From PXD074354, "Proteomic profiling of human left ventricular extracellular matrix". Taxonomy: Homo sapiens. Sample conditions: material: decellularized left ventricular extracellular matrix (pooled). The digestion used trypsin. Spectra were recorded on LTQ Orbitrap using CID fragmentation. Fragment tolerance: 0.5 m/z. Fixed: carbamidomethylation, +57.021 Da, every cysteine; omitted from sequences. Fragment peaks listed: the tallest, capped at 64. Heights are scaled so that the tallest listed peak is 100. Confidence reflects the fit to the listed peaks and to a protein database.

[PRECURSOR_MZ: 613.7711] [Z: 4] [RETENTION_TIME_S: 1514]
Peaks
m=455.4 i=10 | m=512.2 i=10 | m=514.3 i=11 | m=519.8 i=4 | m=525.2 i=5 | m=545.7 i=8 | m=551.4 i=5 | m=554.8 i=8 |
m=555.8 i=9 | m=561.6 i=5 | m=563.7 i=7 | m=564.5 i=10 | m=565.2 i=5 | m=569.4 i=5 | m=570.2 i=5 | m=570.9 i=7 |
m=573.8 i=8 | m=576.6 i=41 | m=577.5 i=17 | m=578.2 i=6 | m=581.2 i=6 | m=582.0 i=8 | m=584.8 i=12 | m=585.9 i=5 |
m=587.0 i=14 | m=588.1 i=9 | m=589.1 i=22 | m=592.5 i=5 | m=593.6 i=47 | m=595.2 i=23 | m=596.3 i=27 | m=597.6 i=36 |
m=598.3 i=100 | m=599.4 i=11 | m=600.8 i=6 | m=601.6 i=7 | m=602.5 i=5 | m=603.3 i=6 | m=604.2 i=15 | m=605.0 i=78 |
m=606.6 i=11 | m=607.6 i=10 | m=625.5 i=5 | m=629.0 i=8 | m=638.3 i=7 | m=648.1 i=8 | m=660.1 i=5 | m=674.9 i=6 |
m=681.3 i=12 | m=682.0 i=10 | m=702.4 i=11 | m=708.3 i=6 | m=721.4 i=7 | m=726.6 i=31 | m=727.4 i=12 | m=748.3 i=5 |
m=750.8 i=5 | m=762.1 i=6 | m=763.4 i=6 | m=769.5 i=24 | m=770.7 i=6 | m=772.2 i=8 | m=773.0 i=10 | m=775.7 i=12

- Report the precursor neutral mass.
  Using (m/z − 1.00728) × 4, the mass is 2451.055 Da.

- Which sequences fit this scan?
  GSEHSLDGEHFAM[Oxidation]EM[Oxidation]HIVHEK (0.98)

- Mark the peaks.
    593.6 y9++
  576.6 y14+++
  702.4 y11++
  512.2 y4+
  629.0 y10++

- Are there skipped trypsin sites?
  No site was missed.

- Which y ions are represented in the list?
  y4, y9, y10, y11 and y14.